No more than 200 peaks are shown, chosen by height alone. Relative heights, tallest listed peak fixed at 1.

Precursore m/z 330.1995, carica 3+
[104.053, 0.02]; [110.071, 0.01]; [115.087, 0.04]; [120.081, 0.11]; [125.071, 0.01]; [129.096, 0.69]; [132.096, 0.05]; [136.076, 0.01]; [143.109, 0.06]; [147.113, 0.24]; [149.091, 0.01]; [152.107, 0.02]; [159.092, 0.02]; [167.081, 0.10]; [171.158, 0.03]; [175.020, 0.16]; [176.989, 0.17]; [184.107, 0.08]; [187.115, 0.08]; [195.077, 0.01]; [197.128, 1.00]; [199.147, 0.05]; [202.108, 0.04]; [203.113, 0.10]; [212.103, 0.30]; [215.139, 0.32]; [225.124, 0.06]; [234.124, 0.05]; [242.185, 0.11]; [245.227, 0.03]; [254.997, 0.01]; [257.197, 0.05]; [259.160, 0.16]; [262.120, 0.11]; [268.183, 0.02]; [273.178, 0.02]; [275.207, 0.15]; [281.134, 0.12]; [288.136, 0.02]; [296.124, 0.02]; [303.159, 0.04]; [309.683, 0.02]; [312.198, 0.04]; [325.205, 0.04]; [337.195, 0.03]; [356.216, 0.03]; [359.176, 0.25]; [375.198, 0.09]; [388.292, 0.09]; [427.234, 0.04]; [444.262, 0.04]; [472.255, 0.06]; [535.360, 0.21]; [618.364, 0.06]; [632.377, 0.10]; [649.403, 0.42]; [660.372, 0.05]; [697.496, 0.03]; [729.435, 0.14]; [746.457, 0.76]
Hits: {"ELPNFLKK": "secure"}
Chemical formula: C47H77N11O12
Monoisotopic mass: 987.5753 Da
Observed mass: 987.577 Da
Residues whose order the peaks leave open: E1-L2
Fragment annotation: 746.457 = y6+, 649.403 = y5+, 215.139 = a2+, 147.113 = y1+, 535.360 = y4+, 275.207 = y2+, 729.435 = y6-NH3+, 120.081 = imm. F, 632.377 = y5-NH3+, 388.292 = y3+, 225.124 = b2-H2O+, 472.255 = LPNF internal, 257.197 = y2-H2O+, 325.205 = y5++, 268.183 = y4++

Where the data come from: The digesting enzyme was trypsin.